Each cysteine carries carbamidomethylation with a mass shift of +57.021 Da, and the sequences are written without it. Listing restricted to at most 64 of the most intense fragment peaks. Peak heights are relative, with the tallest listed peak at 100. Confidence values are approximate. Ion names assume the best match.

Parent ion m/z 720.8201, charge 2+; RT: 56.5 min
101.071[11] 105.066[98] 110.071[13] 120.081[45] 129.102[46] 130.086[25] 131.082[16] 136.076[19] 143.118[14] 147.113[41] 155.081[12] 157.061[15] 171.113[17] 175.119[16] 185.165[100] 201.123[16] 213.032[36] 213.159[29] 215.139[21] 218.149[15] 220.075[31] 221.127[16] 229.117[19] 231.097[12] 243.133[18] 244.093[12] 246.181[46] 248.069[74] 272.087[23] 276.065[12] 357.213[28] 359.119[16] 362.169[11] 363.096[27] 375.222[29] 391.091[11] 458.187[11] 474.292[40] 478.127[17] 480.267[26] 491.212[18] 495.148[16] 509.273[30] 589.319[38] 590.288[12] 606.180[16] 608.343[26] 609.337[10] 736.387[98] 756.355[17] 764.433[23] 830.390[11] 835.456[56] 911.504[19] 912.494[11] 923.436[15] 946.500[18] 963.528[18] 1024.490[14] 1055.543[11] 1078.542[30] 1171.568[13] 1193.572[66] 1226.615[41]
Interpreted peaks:
147.113 → y1+
246.181 → y2+
375.222 → y3+
474.292 → y4+
589.319 → y5+
736.387 → y6+
835.456 → y7+
1078.542 → y9+
1193.572 → y10+
248.069 → b2+
363.096 → b3+
478.127 → b4+
606.180 → b5+
129.102 → y1-H2O+
130.086 → y1-NH3+
357.213 → y3-H2O+
220.075 → a2+
201.123 → int. VE-CO
229.117 → int. VE
244.093 → int. DQ
276.065 → int. CD
359.119 → int. DDQ
362.169 → int. VFD
391.091 → int. CDD
458.187 → int. DDQV
491.212 → int. FDVE
101.071 → imm. Q
120.081 → imm. F
Best candidate: SCDDQVFDVEVK
Confidence: firm
Chemical formula: C60H93N15O24S; Error: +1.2 ppm; Intensity explained: 52%; Cleavages seen: 10 of 11; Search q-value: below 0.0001; Protein: S-phase kinase-associated protein 1 (A0A7M6UCG8); Residues the ladder does not order: S1-C2

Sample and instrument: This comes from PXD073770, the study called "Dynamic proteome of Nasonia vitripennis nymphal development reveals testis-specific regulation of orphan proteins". Derived from Nasonia vitripennis. The sample was digested using trypsin. MS/MS acquired on Q Exactive HF.